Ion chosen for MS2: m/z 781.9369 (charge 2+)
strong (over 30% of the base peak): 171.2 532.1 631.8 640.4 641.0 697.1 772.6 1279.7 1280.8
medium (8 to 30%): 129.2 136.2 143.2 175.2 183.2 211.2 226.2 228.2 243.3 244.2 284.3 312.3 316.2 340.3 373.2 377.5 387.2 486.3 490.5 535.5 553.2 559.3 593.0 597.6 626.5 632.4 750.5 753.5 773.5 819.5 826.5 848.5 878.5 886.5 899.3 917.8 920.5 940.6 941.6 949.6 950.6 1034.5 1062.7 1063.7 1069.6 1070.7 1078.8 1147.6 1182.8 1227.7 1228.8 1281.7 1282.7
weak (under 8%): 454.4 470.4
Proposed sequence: AVLPIENSLGGSIHR
Confidence: secure, 99%
PTMs: none
Chemical formula: C68H115N21O21
Theoretical neutral mass: 1561.8576 Da
Precursor error: +1.0 ppm
Intensity explained: 45%
Bond coverage: 9 of 14
Measured neutral mass: 1561.859 Da
Residues whose order the peaks leave open: A1-V2, S8-L9, G10-I13
Interpreted peaks: {"a2": 143.2, "b2": 171.2, "y1": 175.2, "b3": 284.3, "y2": 312.3, "y9 2+": 470.4, "y10 2+": 535.5, "y6": 626.5, "y12 2+": 640.4, "y13 2+": 697.1, "precursor-H2O 2+": 772.6, "y8": 826.5, "b9-NH3": 920.5, "y9": 940.6, "y9 isotope": 941.6, "y10": 1069.6, "y10 isotope": 1070.7, "y11": 1182.8, "y12": 1279.7, "y12 isotope": 1280.8}

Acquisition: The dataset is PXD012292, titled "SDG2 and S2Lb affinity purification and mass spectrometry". The sample derives from Arabidopsis thaliana. Recorded for this sample: material: seedlings; time: 10 days old. Proteolytic enzyme: trypsin. Spectra from Orbitrap Fusion. Low-resolution MS/MS; allow 0.5 m/z on fragment masses.